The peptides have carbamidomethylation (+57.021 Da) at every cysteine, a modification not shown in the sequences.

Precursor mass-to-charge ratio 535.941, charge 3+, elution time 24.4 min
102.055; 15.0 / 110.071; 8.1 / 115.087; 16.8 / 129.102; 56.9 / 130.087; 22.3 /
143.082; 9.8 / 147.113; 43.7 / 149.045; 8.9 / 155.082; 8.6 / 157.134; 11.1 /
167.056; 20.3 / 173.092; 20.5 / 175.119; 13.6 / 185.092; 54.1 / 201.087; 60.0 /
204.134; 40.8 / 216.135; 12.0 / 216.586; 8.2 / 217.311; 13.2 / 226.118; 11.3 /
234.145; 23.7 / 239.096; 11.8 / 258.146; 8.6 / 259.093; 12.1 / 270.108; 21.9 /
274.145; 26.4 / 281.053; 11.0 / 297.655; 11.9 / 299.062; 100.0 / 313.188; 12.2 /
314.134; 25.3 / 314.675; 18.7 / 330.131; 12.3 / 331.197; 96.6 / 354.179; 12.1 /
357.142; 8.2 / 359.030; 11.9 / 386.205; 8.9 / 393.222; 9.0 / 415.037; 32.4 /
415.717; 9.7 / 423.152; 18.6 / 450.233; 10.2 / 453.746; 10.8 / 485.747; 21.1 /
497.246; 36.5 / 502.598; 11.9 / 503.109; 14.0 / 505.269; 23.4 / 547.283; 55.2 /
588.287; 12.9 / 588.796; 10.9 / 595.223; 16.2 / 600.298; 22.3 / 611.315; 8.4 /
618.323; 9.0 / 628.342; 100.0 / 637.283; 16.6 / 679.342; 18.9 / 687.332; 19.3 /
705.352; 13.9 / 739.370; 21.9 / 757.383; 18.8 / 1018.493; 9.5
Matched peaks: {"175.119": "y1 +R", "450.233": "y4 +STS", "547.283": "y5 +P", "274.145": "y5 2+", "618.323": "y6 +A", "705.352": "y7 +S", "415.717": "b8 2+", "485.747": "b10-H2O 2+", "157.134": "a2", "110.071": "imm H"}
ID: LAVHHQGSASAPSTSR, probability 90%
PTMs: none
Elemental formula: C66H108N24O23
Bond coverage: 6 of 15
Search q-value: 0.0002
Order not fixed by the main ion series: L1-S8, S13-S15

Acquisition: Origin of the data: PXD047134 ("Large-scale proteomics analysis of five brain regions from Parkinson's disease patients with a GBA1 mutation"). Taxon: Homo sapiens. Experimental condition: material: brain tissue; clinical group: control. enzyme=trypsin. Acquisition details: instrument Q Exactive HF, fragmentation HCD.